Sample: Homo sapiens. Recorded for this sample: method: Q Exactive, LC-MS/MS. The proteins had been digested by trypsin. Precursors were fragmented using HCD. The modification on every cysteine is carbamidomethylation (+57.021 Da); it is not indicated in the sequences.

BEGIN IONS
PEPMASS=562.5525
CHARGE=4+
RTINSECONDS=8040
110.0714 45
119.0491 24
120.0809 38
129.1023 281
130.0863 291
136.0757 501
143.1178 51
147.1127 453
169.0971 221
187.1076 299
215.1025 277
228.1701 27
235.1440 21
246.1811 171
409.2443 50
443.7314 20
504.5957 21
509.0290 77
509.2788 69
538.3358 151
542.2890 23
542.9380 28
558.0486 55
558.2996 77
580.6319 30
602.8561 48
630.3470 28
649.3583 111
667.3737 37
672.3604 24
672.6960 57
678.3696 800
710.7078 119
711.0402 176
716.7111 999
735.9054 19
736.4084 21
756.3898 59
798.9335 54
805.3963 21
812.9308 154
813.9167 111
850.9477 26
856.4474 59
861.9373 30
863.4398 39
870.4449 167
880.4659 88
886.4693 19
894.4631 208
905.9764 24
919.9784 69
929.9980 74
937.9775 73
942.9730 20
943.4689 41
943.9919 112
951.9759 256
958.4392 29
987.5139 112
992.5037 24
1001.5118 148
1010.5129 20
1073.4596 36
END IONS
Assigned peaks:
147.1127  y1
246.1811  y2
409.2443  y3
538.3358  y9 2+
602.8561  y10 2+
667.3737  y11 2+
735.9054  y12 2+
630.3470  y15 3+
649.3583  y16 3+
678.3696  y17 3+
509.0290  y17 4+
716.7111  y18 3+
215.1025  b2
863.4398  b15 2+
919.9784  b16 2+
1001.5118  b17 2+
129.1023  y1-H2O
130.0863  y1-NH3
228.1701  y2-H2O
992.5037  b17-H2O 2+
187.1076  a2
558.0486  prec-H2O 4+
558.2996  prec-NH3 4+
110.0714  Imm-H
136.0757  Imm-Y
509.2788  y17 4+ M+1
736.4084  y12 2+ M+1
Possible identities:
1) VDSGYRVHEELRNLGLYVK (99%)
PTMs: none; Formula: C100H159N29O30; Calculated mass: 2246.1808 Da; Backbone bonds with an ion: 12 of 18; Protein: Neutral alpha-glucosidase AB (GANAB, Q14697); Protein positions: 473-491; Order not shown by the fragments: Y5-V7, L11-G15